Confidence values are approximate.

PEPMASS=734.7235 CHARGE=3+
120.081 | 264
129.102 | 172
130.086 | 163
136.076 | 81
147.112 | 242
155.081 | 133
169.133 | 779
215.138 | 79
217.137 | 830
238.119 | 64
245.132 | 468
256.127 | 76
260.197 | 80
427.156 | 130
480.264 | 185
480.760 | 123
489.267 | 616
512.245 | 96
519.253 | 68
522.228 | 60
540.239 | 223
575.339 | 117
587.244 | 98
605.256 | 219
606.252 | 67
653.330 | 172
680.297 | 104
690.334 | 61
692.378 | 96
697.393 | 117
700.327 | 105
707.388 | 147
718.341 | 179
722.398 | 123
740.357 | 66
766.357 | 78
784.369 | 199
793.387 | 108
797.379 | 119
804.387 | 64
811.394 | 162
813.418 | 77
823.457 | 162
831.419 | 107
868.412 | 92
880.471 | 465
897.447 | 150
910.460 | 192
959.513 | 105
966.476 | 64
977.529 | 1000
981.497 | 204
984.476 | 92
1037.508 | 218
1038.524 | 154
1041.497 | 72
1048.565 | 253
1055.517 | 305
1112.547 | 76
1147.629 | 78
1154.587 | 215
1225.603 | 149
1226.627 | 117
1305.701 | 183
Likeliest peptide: LMISDSHISAVAPGTFSDLIK (confident)
Mods: none
Error: +3.8 ppm
Intensity explained: 63%
Protein: Platelet glycoprotein V (GP5, P40197)
Position in protein: 79-99
Organism: Homo sapiens
Observed mass: 2201.149 Da
Order not fixed by the main ion series: L1-M2, I3-H7, T15-F16, S17-L19
Assignments:
ion	m/z
imm. F	120.081
y1-H2O	129.102
y1-NH3	130.086
y1	147.112
internal-PG	155.081
a2	217.137
internal-PGT-H2O	238.119
b2	245.132
internal-PGT	256.127
y2	260.197
internal-SDSH	427.156
y9-H2O++	480.264
y9-NH3++	480.760
y9++	489.267
b10-H2O++	519.253
y5	575.339
internal-PGTFSD	605.256
b7-H2O	766.357
b7	784.369
y7	823.457
y8	880.471
b8	897.447
y9-H2O	959.513
b9-H2O	966.476
y9	977.529
b9	984.476
b10-H2O	1037.508
y10	1048.565
b10	1055.517
y11	1147.629
b11	1154.587
y13	1305.701

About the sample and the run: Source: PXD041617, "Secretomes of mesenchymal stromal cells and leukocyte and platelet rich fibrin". Source organism: Homo sapiens. Recorded for this sample: material: L-PRF conditioned medium; extract: conditioned medium, 3 kDa ultrafiltration. Protein cleavage by trypsin. For these measurements the instrument was LTQ Orbitrap Elite and fragmentation was done by HCD.